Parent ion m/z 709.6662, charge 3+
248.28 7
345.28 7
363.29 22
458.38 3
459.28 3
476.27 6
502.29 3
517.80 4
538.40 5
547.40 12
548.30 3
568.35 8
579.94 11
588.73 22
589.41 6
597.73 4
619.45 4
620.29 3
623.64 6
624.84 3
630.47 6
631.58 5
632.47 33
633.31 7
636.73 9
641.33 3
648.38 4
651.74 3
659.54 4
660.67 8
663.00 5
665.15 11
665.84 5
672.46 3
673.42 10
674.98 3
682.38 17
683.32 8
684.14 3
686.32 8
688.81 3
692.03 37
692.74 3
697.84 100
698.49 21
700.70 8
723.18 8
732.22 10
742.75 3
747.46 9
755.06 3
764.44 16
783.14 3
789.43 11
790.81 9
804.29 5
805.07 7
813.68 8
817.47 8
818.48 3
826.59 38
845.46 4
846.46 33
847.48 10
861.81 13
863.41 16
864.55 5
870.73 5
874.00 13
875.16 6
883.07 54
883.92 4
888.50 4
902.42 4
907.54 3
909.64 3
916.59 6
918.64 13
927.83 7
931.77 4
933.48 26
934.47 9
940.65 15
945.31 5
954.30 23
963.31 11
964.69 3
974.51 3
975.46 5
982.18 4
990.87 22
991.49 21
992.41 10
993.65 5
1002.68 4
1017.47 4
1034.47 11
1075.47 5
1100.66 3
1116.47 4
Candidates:
1) DSANNYVVETTSGNQAIDTK | 99%
Chemical formula: C87H139N25O37
Monoisotopic mass: 2125.9764 Da
Error: +0.2 ppm
Share of listed intensity explained: 45%
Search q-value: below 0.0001
Precursor neutral mass: 2125.977 Da
Order not shown by the fragments: D1-S2, A3-N5, N14-Q15
Assigned peaks: 248.28: y2 | 363.29: y3 | 476.27: y4 | 502.29: b5 | 517.80: y10^2 | 547.40: y5 or b10^2 | 568.35: y11^2 | 632.47: b12-H2O^2 | 665.15: b6 | 673.42: y13-H2O^2 | 682.38: y13^2 | 732.22: y14^2 | 764.44: b7 | 789.43: y7 | 790.81: b15^2 | 826.59: b16^2 | 846.46: y8 | 847.48: y8 M+1 | 863.41: b8 | 864.55: b8 M+1 | 874.00: b17-H2O^2 | 883.07: b17^2 | 918.64: y17-H2O^2 | 933.48: y9 | 934.47: y9 M+1 | 940.65: b18^2 | 963.31: y18^2 | 990.87: b19^2 | 1034.47: y10

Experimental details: The study covers Bathymodiolus thermophilus and Bathymodiolus azoricus. Sample details: material: gill tissue. Peptides were produced with trypsin as the protease. MS2 resolution: low (0.5 m/z tolerance).